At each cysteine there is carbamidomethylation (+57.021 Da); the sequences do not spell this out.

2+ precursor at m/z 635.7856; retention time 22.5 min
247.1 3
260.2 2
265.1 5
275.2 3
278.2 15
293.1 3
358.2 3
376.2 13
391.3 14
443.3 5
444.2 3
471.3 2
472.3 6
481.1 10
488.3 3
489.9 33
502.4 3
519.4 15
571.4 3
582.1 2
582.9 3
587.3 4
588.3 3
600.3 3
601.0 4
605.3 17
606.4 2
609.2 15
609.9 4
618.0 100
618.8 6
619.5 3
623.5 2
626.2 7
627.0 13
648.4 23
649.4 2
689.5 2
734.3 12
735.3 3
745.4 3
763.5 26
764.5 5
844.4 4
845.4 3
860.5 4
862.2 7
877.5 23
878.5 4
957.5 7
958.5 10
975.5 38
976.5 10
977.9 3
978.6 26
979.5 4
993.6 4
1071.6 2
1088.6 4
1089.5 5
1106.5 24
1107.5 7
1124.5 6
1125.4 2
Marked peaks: y2 at 278.2; y3 at 391.3; y4 at 519.4; y5 at 648.4; y6 at 763.5; y7 at 877.5; y8 at 978.6; y8^2+ at 489.9; y9^2+ at 571.4; b2 at 293.1; b9 at 1124.5; y2-H2O at 260.2; y4-NH3 at 502.4; y6-H2O at 745.4; y7-NH3 at 860.5; b2-H2O at 275.2; b3-H2O at 376.2; b5-H2O at 605.3; b6-H2O at 734.3; b8-H2O at 975.5; b9-H2O at 1106.5; a2 at 265.1; p-H2O^2+ at 627.0; y5 isotope at 649.4; y6 isotope at 764.5; y7 isotope at 878.5; b8-H2O isotope at 976.5; y8 isotope at 979.5; b9 isotope at 1125.4
Leading candidate: EYTNDEQLMK
Est. probability: 0.99
Modified residues: none; Formula: C53H83N13O21S; Explained intensity: 58%; Backbone bonds with an ion: 9 of 9; From protein: General stress protein 17M (yflT, P80241); Taxon: Bacillus subtilis; Measured neutral mass: 1269.557 Da; Order not fixed by the main ion series: none

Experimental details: The sample is from Bacillus subtilis subsp. subtilis str. 168. Sample details: strain: 168 trp+; material: cells (intracellular proteins); extract: Lys-C digest; method: LTQ Orbitrap Elite, CID. Fragmentation: CID. Fragments were measured at unit resolution, so match them within 0.5 m/z.